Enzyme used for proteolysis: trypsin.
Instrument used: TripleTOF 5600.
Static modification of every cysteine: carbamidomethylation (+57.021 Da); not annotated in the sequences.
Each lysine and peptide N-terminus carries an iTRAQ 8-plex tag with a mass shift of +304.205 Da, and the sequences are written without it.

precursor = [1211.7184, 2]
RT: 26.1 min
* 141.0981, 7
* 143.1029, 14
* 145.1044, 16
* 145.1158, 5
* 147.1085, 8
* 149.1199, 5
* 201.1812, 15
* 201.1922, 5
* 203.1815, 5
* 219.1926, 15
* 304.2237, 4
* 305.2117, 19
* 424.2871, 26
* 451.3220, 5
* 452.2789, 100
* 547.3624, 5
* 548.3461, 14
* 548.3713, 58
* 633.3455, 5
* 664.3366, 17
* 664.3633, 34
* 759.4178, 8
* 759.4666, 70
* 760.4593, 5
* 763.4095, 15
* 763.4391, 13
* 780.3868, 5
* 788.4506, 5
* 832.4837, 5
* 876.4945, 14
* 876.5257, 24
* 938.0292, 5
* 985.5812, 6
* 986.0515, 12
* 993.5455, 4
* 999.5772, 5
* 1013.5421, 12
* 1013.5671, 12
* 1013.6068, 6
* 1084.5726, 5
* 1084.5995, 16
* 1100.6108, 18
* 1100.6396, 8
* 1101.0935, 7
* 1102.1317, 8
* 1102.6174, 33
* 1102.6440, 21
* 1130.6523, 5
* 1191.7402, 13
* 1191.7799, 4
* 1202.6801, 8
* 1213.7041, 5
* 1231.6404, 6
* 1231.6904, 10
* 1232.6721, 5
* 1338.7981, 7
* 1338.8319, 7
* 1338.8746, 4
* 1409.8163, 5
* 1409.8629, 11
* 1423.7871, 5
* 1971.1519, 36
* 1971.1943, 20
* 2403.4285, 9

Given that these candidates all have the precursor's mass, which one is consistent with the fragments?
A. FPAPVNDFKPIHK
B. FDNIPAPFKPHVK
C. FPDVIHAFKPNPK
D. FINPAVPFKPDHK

C; FPDVIHAFKPNPK.

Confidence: 0.99
Annotation: 305.2117 cleaved tag, 424.2871 a1, 451.3220 y1, 452.2789 b1, 548.3713 y2, 664.3633 b3, 759.4666 y4, 760.4593 y4+i, 763.4391 b4, 832.4837 b9^2, 876.5257 b5, 938.0292 b11^2, 985.5812 a6, 986.0515 y12^2, 1013.5671 b6, 1084.5995 b7, 1191.7799 y5, 1202.6801 parent-H2O^2, 1213.7041 b8-H2O, 1231.6904 b8, 1338.8319 y6, 1409.8629 y7, 1971.1519 y12